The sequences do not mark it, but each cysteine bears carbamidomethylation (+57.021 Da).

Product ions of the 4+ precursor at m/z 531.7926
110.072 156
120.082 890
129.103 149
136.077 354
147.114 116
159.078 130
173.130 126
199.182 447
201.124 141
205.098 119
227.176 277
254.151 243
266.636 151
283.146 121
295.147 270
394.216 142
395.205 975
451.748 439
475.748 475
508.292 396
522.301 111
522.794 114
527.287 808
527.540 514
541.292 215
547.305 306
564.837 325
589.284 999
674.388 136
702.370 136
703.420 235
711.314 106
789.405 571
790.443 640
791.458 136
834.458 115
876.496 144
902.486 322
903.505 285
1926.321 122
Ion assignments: 395.205 (y3), 266.636 (y4^2), 589.284 (y5), 295.147 (y5^2), 702.370 (y6), 789.405 (y7), 902.486 (y8), 451.748 (y8^2), 508.292 (y9^2), 564.837 (y10^2), 159.078 (a2), 527.287 (precursor-H2O^4), 527.540 (precursor-NH3^4), 173.130 (int LS-CO), 199.182 (int LL-CO), 201.124 (int LS), 227.176 (int LL), 110.072 (Imm-H), 120.082 (Imm-F), 136.077 (Imm-Y)
Ranked matches:
* EGTRKNFYLLLSIGHYGR: fairly high
Formula: C97H150N28O26 | Mass error: +6.4 ppm | Share of listed intensity explained: 68% | Backbone bonds with an ion: 8 of 17 | Protein: Uncharacterized protein encoded by LINC01587 (LINC01587, Q99440) | Species: Homo sapiens | Order not fixed by the main ion series: E1-Y8, Y16-R18

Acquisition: The material is from Homo sapiens. Proteins were cut into peptides with trypsin. The peptide ions were fragmented by HCD.